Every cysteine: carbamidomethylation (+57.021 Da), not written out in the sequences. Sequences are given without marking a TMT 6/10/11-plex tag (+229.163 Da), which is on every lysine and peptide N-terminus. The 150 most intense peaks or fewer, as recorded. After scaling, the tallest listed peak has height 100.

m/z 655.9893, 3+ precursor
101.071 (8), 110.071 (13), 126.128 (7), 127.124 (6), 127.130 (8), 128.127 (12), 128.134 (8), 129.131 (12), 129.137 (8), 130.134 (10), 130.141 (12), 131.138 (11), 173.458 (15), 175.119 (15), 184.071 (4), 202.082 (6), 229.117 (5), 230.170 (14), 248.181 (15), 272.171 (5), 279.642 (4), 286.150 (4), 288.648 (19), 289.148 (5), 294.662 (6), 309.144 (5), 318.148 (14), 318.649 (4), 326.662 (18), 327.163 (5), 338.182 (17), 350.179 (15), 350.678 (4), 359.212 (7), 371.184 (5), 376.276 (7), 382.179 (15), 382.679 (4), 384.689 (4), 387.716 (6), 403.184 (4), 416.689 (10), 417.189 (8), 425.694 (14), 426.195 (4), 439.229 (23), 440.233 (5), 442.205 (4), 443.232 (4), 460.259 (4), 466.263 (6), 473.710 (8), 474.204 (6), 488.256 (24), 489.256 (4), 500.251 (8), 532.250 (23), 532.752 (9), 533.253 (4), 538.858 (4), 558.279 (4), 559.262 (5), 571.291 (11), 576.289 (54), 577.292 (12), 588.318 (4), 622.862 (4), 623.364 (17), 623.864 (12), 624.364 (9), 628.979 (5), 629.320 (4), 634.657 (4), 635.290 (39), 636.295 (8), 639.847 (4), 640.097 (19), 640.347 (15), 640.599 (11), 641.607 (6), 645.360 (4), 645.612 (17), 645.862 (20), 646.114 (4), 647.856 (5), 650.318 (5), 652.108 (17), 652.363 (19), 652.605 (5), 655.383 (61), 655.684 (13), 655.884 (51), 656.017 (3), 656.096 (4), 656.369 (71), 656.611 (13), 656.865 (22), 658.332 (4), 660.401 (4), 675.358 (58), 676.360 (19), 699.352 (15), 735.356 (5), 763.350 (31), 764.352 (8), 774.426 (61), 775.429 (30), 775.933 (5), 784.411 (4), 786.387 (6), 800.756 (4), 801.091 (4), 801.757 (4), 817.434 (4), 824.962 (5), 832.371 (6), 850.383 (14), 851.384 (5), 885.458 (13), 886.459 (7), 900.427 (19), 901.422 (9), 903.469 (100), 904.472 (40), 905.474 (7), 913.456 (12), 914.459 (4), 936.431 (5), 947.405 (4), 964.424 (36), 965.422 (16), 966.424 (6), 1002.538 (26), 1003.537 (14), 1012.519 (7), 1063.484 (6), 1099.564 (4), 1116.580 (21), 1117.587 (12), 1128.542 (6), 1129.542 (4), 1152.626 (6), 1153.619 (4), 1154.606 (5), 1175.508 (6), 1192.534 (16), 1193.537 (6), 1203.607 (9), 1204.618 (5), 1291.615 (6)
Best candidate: EEM[+15.9949]QSNVEVVHTYR 99%
Mods: oxidation on M3 | Molecular formula: C80[13C]4H133N22[15N]O29S | Calculated mass: 1964.9465 Da | Matched intensity: 58% | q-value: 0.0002 | From protein: Protein NDRG1 (NDRG1, Q92597) | Location: 199-212 | Organism: Homo sapiens | Neutral mass: 1964.946 Da | Stretches of unproven order: none
Annotated peaks: 101.071 imm Q, 110.071 imm H, 126.128 tag reporter, 127.124 tag reporter, 127.130 tag reporter, 128.127 tag reporter, 128.134 tag reporter, 129.131 tag reporter, 129.137 tag reporter, 130.134 tag reporter, 130.141 tag reporter, 131.138 tag reporter, 175.119 y1, 184.071 int(SN-H2O), 202.082 int(SN), 229.117 int(VE), 230.170 intact tag, 279.642 y4-H2O 2+, 288.648 y4 2+, 289.148 y4 2+ M+1, 338.182 y2, 359.212 b1, 387.716 y6 2+, 439.229 y3, 440.233 y3 M+1, 443.232 y7-H2O 2+, 460.259 a2, 488.256 b2, 489.256 b2 M+1, 558.279 y4-H2O, 559.262 y4-NH3, 571.291 b3-CH4SO, 576.289 y4, 577.292 y4 M+1, 634.657 prec-CH4SO 3+, 635.290 b3, 636.295 b3 M+1, 650.318 prec-NH3 3+, 658.332 y5-NH3, 675.358 y5, 676.360 y5 M+1, 699.352 b4-CH4SO, 735.356 a4, 763.350 b4, 764.352 b4 M+1, 774.426 y6, 775.429 y6 M+1, 786.387 b5-CH4SO, 832.371 b5-H2O, 850.383 b5, 851.384 b5 M+1, 885.458 y7-H2O, 886.459 y7-H2O M+1, 900.427 b6-CH4SO, 903.469 y7, 904.472 y7 M+1, 905.474 y7 M+2, 936.431 a6, 947.405 b6-NH3, 964.424 b6, 965.422 b6 M+1, 966.424 b6 M+2, 1002.538 y8, 1003.537 y8 M+1, 1063.484 b7, 1116.580 y9, 1117.587 y9 M+1, 1128.542 b8-CH4SO, 1129.542 b8-CH4SO M+1, 1175.508 b8-NH3, 1192.534 b8, 1193.537 b8 M+1, 1203.607 y10, 1204.618 y10 M+1, 1291.615 b9

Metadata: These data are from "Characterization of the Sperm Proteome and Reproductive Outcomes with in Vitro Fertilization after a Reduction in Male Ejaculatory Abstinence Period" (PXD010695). Organism: Homo sapiens. Sample details: material: sperm from semen; clinical group: normal. The digesting enzyme was trypsin. Setup: Orbitrap Fusion, HCD.